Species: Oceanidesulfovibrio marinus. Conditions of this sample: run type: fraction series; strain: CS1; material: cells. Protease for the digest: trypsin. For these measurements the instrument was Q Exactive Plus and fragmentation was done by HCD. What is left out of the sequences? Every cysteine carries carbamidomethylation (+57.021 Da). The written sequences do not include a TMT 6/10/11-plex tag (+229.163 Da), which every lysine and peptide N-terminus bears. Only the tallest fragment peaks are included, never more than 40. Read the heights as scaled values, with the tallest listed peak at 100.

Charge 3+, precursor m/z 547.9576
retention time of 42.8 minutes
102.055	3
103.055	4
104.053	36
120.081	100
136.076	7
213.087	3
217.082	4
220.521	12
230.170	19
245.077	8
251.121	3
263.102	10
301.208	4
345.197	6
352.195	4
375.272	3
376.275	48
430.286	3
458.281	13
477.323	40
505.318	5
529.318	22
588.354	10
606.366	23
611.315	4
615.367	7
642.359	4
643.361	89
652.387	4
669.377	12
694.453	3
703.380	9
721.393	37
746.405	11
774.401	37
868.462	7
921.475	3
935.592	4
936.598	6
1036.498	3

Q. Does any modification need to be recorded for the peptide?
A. Nope.

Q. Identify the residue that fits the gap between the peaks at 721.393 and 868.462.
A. Gap 147.069: phenylalanine (F), residue mass 147.068.

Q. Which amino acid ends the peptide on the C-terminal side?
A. The residue is lysine (K).

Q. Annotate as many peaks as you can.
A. imm. E (102.055), imm. M (104.053), imm. F (120.081), DE-CO internal (217.082), intact tag (230.170), DE internal (245.077), FD internal (263.102), b1 (345.197), y4-H2O 2+ (352.195), y1 (376.275), a2 (430.286), b2 (458.281), y2 (477.323), b3 (529.318), y3-H2O (588.354), y3 (606.366), a4 (615.367), b4 (643.361), y4-H2O (703.380), y4 (721.393), a5 (746.405), b5 (774.401), y5 (868.462), b6 (921.475), b7 (1036.498)

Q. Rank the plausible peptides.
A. DIANMFDETK (confidence 99%)

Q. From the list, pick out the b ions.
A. b1, b2, b3, b4, b5, b6 and b7.

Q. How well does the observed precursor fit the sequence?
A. Calc. m/z 547.9568, error +1.5 ppm.

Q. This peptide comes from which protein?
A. Cyclic nucleotide-binding domain-containing protein (DQK91_00390, A0A6P1ZPJ3), residues 6 to 15.

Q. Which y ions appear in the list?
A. y1, y2, y3, y4 and y5.